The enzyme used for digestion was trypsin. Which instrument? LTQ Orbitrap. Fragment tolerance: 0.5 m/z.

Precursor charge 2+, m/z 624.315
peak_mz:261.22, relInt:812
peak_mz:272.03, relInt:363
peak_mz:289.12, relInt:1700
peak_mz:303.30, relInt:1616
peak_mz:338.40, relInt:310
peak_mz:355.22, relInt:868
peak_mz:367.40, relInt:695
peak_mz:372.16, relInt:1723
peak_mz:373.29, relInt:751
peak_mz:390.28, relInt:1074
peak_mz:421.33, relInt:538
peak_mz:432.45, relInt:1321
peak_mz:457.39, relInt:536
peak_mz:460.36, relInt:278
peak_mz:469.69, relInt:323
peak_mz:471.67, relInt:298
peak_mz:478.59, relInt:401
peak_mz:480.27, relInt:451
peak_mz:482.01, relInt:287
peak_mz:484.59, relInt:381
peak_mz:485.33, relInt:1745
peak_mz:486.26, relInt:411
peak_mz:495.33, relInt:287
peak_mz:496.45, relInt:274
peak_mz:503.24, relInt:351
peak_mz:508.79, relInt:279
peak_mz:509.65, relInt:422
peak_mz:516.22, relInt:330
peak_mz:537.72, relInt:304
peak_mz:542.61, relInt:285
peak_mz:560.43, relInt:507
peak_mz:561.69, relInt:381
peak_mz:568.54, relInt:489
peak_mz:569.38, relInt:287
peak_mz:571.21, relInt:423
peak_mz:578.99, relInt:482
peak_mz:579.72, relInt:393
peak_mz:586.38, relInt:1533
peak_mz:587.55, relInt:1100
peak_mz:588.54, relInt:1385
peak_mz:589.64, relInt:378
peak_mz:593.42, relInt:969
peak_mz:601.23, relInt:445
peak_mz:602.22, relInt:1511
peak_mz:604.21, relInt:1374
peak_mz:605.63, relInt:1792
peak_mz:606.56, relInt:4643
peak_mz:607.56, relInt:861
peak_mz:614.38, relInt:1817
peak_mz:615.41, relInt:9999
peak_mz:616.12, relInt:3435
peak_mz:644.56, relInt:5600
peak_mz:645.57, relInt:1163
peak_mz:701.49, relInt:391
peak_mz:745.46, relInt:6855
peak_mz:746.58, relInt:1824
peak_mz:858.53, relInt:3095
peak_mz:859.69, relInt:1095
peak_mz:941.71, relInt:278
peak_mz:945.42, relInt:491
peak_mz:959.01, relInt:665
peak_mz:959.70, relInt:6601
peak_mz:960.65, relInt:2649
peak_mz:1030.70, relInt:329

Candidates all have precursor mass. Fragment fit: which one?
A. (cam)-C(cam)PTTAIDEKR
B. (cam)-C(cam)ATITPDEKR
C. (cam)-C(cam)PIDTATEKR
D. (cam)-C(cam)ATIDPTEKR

B fits best. Matched fragment ions of the b and y series: 8 for A, 17 for B, 8 for C and 14 for D.

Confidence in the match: highly likely, 90%
Assignments: precursor-H2O^2+ = 615.41 | y(6) = 745.46 | y(8) = 959.70 | y(5) = 644.56 | y(7) = 858.53 | y(8) isotope = 960.65 | y(6) isotope = 746.58 | b(4)-H2O = 485.33 | b(3)-H2O = 372.16 | b(2) = 289.12 | y(2) = 303.30 | b(5)-H2O = 586.38 | b(5) = 604.21 | y(3) = 432.45 | y(5) isotope = 645.57 | y(7) isotope = 859.69 | b(3) = 390.28 | a(2) = 261.22 | b(8) = 945.42 | b(4)-H2O isotope = 486.26 | b(6) = 701.49 | b(4) = 503.24 | y(9) = 1030.70 | y(8)-H2O = 941.71